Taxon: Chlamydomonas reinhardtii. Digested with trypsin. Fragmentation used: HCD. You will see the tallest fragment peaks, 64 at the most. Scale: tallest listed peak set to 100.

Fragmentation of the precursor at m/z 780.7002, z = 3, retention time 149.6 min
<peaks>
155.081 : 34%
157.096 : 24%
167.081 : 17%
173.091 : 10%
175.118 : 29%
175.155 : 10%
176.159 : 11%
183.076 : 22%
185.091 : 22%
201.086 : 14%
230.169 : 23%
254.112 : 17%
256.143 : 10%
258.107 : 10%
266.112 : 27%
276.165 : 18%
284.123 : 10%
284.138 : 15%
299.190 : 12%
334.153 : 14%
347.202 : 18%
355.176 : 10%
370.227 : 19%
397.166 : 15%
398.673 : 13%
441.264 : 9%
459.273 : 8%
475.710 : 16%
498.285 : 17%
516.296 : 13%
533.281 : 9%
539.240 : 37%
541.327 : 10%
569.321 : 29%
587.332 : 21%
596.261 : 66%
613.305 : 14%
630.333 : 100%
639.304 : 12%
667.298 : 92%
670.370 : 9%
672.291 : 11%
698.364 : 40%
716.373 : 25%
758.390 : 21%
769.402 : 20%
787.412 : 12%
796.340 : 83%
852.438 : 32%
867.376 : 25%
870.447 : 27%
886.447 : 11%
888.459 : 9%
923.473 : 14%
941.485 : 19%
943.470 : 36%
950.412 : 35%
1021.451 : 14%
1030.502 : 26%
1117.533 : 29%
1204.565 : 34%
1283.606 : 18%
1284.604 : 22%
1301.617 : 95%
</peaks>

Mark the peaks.
175.118: y1 +R
276.165: y2 +T
347.202: y3 +A
533.281: y4 +W
630.333: y5 +P
758.390: y6 +Q
886.447: y7 +Q
943.470: y8 +G
1030.502: y9 +S
1117.533: y10 +S
1204.565: y11 +S
1301.617: y12 +P
397.166: b1 +(+229.16)-S(+79.97)
539.240: b3 +AA
596.261: b4 +G
667.298: b5 +A
796.340: b6 +E
867.376: b7 +A
613.305: y5-NH3
1283.606: y12-H2O
370.227: b2-H3PO4
441.264: b3-H3PO4
498.285: b4-H3PO4
569.321: b5-H3PO4
698.364: b6-H3PO4
769.402: b7-H3PO4
870.447: b8-H3PO4
950.412: b8-H2O
941.485: b9-H3PO4
1021.451: b9-H2O
639.304: a5
155.081: internal AT-H2O
157.096: internal PS-CO
167.081: internal PS-H2O
173.091: internal AT
183.076: internal AE-H2O
185.091: internal PS
201.086: internal AE
256.143: internal PW-CO
258.107: internal GAE
284.138: internal PW
355.176: internal PWA
230.169: tag ion
1284.604: y12-H2O 13C

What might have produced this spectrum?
{"(+229.16)-S(+79.97)AAGAEATAPSSSGQQPWATR": "high"}

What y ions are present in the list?
y1, y2, y3, y4, y5, y6, y7, y8, y9, y10, y11 and y12.

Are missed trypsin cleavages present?
No site was missed.

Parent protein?
Uncharacterized protein (CHLRE_08g375050v5, A8IZF3), residues 58 to 78.